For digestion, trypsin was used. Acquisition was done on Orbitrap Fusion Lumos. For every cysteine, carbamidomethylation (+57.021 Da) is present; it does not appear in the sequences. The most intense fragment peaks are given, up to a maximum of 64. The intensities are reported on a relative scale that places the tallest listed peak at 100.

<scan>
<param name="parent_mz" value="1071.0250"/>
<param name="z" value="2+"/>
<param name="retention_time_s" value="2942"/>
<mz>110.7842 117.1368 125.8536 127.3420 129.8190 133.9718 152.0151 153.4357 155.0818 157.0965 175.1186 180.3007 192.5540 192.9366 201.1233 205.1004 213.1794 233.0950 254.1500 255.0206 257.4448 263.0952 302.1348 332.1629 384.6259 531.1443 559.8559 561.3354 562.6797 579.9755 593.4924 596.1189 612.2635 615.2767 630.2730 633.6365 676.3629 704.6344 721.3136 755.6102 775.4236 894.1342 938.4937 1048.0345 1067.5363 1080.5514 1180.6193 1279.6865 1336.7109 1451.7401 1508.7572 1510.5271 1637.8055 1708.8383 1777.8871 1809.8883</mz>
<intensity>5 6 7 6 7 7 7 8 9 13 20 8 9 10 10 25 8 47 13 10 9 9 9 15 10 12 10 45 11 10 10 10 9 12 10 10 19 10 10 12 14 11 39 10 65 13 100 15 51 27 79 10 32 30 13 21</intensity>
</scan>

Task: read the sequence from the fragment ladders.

The neutral mass calculated from the precursor m/z 1071.0250 and charge 2+ is 2140.035 Da.

y ladder (C-terminus first), start = water + proton (19.018):
y1 175.1186: +156.1008 = R
y? 561.3354: +386.2168 = a stretch that the mass alone does not identify
y? 676.3629: +115.0275 = D
y? 775.4236: +99.0607 = V
y? 938.4937: +163.0701 = Y
y? 1067.5363: +129.0426 = E
y? 1180.6193: +113.0830 = L/I
y? 1279.6865: +99.0672 = V
y? 1336.7109: +57.0244 = G
y? 1451.7401: +115.0292 = D
y? 1508.7572: +57.0171 = G
y? 1637.8055: +129.0483 = E
y? 1708.8383: +71.0328 = A
y? 1809.8883: +101.0500 = T
From the final y ion to the full peptide (MH+): 331.15 = a stretch that the mass alone does not identify

Start at 1.007 (a proton) and follow the b series from the N-terminus:
b2 233.0950: +232.0877 = maybe M + T; order not shown
b3 332.1629: +99.0679 = V

That gives [gap 232.0877]VTAEGDGVLEYVD[gap 386.2168]R; these steps do not settle the rest. L stands for leucine or isoleucine, which have the same mass.

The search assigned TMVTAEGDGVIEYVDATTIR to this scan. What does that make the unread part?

232.0877 Da is TM, whose residues add up to 232.088.
386.2168 Da is ATTI, whose residues add up to 386.217.
The whole peptide comes to 2140.036 Da, against 2140.035 measured.

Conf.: 99%
Matched peaks: 1180.6193 -> y10, 1508.7572 -> y14, 1067.5363 -> y9, 1336.7109 -> y12, 233.0950 -> b2, 561.3354 -> y5, 938.4937 -> y8, 1637.8055 -> y15, 1708.8383 -> y16, 1451.7401 -> y13, 205.1004 -> a2, 1809.8883 -> y17, 175.1186 -> y1, 676.3629 -> y6, 1279.6865 -> y11, 332.1629 -> b3, 775.4236 -> y7, 157.0965 -> GV internal, 615.2767 -> b6-H2O, 201.1233 -> VT internal, 302.1348 -> TAE internal